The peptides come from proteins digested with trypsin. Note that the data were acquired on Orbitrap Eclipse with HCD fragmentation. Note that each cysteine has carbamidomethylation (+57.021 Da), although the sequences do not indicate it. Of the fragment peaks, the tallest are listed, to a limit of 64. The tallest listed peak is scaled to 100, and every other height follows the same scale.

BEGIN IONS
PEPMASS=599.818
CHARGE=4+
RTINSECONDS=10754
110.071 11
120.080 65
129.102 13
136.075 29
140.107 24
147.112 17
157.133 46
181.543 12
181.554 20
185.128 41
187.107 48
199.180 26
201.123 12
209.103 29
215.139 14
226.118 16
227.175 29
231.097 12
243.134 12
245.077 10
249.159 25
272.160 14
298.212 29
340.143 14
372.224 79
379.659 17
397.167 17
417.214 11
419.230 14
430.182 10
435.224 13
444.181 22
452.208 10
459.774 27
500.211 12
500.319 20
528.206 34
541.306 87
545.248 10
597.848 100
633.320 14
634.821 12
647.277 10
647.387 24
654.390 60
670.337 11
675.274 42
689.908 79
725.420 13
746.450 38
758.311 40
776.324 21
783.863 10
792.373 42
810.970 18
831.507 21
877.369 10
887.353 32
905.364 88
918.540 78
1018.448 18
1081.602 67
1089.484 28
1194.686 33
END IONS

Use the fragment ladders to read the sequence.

From precursor m/z 599.818 and charge 4+, the neutral mass comes to 2395.243 Da.

Take water plus a proton (19.018) as the start and read the y series from the C-terminus:
y1 147.112: +128.094 = K
y3 372.224: +225.112 = possibly P + Q (order not shown)
y4 500.319: +128.095 = K
y5 647.387: +147.068 = F
y? 831.507: +184.120 = possibly A + L/I (order not shown)
y? 918.540: +87.033 = S
y? 1081.602: +163.062 = Y
y? 1194.686: +113.084 = L/I
Whole peptide (MH+) minus the last y ion: 1201.56 = unidentified residues

The b-ion series, read from the N-terminus, with a start of 1.007 (one proton):
b2 209.103: +208.096 = possibly A + H (order not shown)
b3 340.143: +131.040 = M
b4 397.167: +57.024 = G
b5 528.206: +131.039 = M
b6 675.274: +147.068 = F
b7 776.324: +101.050 = T
b8 905.364: +129.040 = E
b9 1018.448: +113.084 = L/I
b10 1089.484: +71.036 = A

Joining the ladders at b 1089.484 and y 1194.686: 113.09 = L/I

So far the sequence reads {208.096}MGMFTELALLYS{184.120}FK{225.112}K, with masses in place of the unread parts. Each L may be isoleucine.

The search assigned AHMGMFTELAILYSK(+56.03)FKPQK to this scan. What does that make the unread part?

The gap of 208.096 is AH, calculated 208.096.
The gap of 184.120 is K(+56.03), calculated 184.121.
The gap of 225.112 is PQ, calculated 225.111.
Whole peptide: calculated 2395.243 Da, measured 2395.243.

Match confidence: strong
What each peak is: y1 (147.112), y3 (372.224), y4 (500.319), y5 (647.387), y6 (831.507), y7 (918.540), y7²⁺ (459.774), y8 (1081.602), y8²⁺ (541.306), y9 (1194.686), y9²⁺ (597.848), y10²⁺ (654.390), y11²⁺ (689.908), y12²⁺ (746.450), y13²⁺ (810.970), b2 (209.103), b3 (340.143), b4 (397.167), b5 (528.206), b6 (675.274), b7 (776.324), b8 (905.364), b9 (1018.448), b10 (1089.484), b10²⁺ (545.248), y1-H2O (129.102), b7-H2O (758.311), b7-H2O²⁺ (379.659), b8-H2O (887.353), b8-H2O²⁺ (444.181), a5 (500.211), a6 (647.277), a8 (877.369), internal LA-CO (157.133), internal LA (185.128), internal IL-CO (199.180), internal EL-CO (215.139), internal PQ (226.118), internal IL (227.175), internal TE (231.097), internal EL (243.134), internal SK(+56.03) (272.160), internal LAI (298.212), internal YSK(+56.03)-H2O (417.214), internal SK(+56.03)F (419.230), internal YSK(+56.03) (435.224), immonium H (110.071), immonium F (120.080), immonium Y (136.075)